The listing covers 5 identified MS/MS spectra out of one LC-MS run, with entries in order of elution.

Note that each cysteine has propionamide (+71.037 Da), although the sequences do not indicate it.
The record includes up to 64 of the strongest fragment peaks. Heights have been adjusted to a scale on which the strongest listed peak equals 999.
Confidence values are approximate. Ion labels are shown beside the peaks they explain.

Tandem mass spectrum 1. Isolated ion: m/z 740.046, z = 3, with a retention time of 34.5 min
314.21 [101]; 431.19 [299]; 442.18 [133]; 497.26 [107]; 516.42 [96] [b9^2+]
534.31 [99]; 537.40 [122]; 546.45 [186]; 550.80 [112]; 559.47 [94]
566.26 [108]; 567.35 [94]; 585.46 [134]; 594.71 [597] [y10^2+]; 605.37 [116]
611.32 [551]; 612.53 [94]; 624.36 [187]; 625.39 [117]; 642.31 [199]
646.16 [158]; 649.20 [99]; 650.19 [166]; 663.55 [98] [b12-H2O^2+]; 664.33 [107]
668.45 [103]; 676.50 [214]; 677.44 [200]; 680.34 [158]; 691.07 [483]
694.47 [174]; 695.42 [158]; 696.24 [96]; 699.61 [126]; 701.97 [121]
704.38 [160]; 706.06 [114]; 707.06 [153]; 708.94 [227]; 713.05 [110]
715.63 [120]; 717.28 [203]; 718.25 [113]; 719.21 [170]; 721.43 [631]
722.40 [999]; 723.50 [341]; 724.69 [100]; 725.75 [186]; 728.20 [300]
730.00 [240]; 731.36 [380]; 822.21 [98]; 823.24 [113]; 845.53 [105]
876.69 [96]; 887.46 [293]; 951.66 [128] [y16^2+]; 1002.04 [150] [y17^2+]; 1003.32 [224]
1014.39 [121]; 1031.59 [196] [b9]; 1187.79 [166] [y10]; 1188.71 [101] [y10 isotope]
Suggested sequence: TNTEEKNTLPSKETIQQEK, good

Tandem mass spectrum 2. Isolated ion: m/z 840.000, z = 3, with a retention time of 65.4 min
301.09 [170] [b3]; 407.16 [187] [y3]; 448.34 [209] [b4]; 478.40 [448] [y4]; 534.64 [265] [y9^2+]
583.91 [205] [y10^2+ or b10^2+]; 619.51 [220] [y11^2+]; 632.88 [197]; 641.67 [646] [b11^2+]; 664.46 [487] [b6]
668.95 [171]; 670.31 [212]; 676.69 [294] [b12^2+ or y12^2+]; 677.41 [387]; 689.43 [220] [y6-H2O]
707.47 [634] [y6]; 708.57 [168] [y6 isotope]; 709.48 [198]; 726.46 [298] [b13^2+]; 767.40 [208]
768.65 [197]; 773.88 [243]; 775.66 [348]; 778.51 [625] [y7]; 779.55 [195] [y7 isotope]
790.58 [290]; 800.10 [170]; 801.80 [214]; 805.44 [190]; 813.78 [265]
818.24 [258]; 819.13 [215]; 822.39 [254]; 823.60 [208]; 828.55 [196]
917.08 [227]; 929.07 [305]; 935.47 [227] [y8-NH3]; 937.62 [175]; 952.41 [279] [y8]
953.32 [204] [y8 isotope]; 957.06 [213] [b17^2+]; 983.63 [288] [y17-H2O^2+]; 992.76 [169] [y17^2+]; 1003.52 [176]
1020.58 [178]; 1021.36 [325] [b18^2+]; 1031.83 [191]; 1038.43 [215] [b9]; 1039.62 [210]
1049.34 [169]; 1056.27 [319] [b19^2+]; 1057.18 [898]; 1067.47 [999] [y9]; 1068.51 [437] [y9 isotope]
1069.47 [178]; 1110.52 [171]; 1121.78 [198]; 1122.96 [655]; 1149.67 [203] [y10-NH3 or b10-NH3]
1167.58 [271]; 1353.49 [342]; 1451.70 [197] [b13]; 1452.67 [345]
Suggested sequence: NADM[+15.9949]SEDMQQDAVDCATQAMEK, good; alternatively NADMSEDM[+15.9949]QQDAVDCATQAMEK, speculative

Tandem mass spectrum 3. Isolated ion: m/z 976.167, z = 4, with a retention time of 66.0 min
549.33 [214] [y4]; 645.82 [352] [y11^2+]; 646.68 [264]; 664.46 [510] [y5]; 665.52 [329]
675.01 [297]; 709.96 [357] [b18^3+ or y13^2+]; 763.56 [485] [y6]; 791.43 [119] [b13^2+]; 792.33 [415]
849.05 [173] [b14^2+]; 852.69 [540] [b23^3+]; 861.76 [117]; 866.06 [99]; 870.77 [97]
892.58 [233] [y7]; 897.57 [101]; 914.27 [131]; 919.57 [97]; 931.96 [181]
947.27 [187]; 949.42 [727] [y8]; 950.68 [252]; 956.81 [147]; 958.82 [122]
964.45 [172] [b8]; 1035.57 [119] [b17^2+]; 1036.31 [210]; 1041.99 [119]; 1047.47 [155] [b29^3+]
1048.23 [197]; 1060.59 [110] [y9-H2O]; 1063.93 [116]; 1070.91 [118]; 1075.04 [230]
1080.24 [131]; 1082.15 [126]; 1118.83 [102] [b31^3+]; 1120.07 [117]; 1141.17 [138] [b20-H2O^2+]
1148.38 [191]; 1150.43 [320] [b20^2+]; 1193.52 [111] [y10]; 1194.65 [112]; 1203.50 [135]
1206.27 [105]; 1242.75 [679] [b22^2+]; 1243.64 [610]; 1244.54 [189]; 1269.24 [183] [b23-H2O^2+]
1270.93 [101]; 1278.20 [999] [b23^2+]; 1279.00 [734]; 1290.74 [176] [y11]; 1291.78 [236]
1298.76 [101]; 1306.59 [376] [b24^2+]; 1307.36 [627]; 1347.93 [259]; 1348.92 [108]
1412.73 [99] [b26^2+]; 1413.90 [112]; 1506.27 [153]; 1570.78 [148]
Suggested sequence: KVDVDEYDENKFVDEEDGGDGQAGPDEGEVDSCLR, good

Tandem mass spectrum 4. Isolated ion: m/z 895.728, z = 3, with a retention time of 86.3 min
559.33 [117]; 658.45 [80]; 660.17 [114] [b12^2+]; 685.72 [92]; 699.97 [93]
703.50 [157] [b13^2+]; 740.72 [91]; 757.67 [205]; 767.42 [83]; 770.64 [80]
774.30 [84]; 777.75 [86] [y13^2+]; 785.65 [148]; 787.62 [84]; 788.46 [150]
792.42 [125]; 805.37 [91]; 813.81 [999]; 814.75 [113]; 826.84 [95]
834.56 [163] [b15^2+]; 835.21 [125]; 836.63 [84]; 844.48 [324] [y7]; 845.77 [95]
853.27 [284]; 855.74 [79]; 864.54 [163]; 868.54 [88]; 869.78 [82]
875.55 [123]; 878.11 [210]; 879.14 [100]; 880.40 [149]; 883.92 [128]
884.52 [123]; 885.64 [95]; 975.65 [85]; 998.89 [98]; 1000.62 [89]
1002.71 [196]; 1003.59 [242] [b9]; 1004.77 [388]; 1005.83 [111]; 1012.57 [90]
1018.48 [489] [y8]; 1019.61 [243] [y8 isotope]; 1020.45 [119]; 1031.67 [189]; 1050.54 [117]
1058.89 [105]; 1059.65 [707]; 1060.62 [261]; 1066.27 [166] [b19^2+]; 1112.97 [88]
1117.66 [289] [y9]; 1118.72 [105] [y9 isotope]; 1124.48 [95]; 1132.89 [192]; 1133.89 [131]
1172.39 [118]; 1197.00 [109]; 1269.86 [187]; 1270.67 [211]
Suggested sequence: KIGSMDELEEGESYVCSSDNFFK, good

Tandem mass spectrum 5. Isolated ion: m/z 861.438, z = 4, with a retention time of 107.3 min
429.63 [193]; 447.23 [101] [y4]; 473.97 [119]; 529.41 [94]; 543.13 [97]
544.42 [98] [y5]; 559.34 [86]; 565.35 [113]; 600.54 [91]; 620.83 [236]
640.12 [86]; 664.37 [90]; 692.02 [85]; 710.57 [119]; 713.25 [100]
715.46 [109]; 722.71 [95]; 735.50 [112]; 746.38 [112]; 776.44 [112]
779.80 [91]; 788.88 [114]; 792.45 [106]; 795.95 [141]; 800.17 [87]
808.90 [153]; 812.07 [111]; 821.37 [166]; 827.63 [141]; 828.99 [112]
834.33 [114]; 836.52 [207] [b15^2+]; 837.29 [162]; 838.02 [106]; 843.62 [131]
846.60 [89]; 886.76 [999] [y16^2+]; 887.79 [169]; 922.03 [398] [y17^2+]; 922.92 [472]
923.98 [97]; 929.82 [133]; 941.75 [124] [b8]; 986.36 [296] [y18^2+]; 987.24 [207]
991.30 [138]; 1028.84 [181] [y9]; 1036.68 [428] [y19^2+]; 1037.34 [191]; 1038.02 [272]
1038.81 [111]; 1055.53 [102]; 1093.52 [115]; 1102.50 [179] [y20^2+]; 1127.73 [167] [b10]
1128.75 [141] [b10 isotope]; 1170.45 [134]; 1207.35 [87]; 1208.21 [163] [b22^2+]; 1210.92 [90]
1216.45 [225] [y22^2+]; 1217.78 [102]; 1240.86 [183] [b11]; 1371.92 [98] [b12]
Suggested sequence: IDDLEKNIADLMTQAGVEELESENKIPATQK, good

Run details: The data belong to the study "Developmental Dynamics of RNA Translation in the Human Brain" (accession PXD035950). Material from Homo sapiens was analysed. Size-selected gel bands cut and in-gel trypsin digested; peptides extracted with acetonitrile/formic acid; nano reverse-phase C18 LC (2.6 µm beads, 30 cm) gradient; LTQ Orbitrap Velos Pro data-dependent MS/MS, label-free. Sample details: material: neurons. Peptides were generated by digestion with trypsin. Fragment spectra were generated by CID and measured on LTQ Orbitrap Velos. Fragment m/z values are accurate only to about 0.5.